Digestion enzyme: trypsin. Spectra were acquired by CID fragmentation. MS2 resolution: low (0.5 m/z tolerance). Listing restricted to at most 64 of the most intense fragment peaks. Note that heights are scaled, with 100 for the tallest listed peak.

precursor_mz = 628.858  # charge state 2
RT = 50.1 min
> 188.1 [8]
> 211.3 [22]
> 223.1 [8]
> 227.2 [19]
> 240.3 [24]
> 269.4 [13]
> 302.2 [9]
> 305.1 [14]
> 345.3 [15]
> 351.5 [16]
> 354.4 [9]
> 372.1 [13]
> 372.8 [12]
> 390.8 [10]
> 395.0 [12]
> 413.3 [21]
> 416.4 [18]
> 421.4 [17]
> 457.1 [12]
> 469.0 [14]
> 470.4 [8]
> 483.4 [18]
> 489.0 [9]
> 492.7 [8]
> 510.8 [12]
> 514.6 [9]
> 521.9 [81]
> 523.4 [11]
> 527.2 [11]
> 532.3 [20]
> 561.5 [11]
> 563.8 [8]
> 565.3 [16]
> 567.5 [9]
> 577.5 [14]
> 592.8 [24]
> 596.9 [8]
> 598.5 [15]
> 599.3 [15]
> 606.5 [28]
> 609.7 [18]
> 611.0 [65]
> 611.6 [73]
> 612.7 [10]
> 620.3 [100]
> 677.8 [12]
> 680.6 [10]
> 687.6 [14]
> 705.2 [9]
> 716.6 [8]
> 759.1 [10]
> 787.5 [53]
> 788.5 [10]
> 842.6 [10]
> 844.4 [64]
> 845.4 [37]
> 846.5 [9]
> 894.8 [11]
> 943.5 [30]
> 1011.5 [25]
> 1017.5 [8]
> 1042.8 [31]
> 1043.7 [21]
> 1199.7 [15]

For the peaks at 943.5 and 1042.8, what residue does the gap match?
A gap of 99.3 fits valine (V), residue mass 99.1.

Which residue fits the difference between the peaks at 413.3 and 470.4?
The match is glycine (G): gap 57.1, residue mass 57.0.

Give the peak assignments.
787.5: y7
844.4: y8 +G
943.5: y9 +V
1042.8: y10 +V
521.9: y10 2+
413.3: b4
470.4: b5 +G
1011.5: b10
620.3: precursor-H2O 2+
788.5: y7 isotope
845.4: y8 isotope
1043.7: y10 isotope

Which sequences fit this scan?
TIVVGPISDEVK
Certainty: 99%

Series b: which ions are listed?
b4, b5 and b10.

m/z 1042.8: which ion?
It is y10 at m/z 1042.8: the last 10 residues (VVGPISDEVK), charge 1+.